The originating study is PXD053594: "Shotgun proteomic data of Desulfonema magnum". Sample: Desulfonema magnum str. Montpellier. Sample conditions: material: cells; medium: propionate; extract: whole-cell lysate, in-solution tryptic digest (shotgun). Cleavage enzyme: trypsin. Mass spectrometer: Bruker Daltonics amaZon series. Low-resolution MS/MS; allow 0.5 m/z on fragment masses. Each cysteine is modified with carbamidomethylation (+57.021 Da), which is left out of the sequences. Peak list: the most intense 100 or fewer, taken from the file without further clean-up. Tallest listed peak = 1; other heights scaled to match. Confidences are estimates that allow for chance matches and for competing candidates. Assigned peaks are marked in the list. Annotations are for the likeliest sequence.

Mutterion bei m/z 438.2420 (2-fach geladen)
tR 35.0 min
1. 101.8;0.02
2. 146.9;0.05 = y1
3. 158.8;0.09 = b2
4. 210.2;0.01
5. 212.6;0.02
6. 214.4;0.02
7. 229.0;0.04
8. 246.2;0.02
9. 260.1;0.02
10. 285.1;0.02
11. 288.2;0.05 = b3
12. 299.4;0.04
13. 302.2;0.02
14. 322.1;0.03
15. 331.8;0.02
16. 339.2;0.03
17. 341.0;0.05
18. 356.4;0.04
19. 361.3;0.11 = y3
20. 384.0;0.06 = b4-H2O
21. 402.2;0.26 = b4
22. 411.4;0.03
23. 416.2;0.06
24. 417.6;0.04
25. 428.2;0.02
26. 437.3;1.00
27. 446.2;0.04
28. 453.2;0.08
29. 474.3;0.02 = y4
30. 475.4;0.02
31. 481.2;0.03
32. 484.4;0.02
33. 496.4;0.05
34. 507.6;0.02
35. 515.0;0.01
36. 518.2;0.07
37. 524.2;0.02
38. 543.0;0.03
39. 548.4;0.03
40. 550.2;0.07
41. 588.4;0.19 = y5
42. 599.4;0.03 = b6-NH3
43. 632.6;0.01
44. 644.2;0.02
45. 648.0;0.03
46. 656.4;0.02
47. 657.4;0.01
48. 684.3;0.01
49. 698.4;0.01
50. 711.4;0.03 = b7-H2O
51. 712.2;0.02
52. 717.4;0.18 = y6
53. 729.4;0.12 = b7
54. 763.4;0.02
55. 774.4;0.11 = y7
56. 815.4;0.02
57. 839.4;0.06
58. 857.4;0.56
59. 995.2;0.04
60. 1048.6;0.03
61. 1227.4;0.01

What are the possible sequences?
{"TGENITIK": "99%"}

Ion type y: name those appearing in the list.
y1, y3, y4, y5, y6 and y7.

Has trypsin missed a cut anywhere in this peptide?
No.

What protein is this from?
Elongation factor Ts (tsf, A0A975GPF6), residues 182 to 189.